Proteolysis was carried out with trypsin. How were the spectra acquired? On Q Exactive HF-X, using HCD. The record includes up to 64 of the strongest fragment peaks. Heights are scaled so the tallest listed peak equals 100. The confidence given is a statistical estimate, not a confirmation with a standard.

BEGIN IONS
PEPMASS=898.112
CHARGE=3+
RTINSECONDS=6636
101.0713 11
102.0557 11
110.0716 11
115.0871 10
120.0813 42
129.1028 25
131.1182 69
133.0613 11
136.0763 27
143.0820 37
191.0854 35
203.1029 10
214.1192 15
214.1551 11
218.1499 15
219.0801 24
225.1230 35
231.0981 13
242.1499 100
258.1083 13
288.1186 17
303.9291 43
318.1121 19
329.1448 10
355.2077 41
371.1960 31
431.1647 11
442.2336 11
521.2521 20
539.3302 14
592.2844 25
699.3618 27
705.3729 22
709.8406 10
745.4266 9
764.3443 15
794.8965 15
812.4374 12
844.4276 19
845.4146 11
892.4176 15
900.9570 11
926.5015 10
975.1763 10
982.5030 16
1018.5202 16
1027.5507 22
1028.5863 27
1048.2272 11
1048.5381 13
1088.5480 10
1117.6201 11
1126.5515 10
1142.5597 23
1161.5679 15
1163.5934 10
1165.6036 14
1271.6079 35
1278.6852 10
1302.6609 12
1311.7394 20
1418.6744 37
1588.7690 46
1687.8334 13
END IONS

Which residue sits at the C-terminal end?
That is lysine (K).

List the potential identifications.
LQEASEAYLVGLFEDTNLC[Carbamidomethyl]AIHAK, 0.99

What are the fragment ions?
imm Q 101.0713
imm E 102.0557
imm H 110.0716
imm F 120.0813
y1-H2O 129.1028
imm Y 136.0763
a2 214.1551
y2 218.1499
b2-NH3 225.1230
b2 242.1499
QE internal 258.1083
EAS internal 288.1186
QEA internal 329.1448
y3 355.2077
b3 371.1960
b4 442.2336
y5 539.3302
y6 699.3618
y12^2 709.8406
y14^2 794.8965
y7 812.4374
y15^2 844.4276
b8 892.4176
y16^2 900.9570
y8 926.5015
y17^2 982.5030
y9 1027.5507
y10 1142.5597
b11 1161.5679
y11 1271.6079
y12 1418.6744
y14 1588.7690
y15 1687.8334

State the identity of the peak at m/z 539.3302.
m/z 539.3302: y5, the last 5 residues (AIHAK), charge 1+.

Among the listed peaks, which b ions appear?
b2, b3, b4, b8 and b11.

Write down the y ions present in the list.
y2, y3, y5, y6, y7, y8, y9, y10, y11, y12, y14, y15, y16 and y17.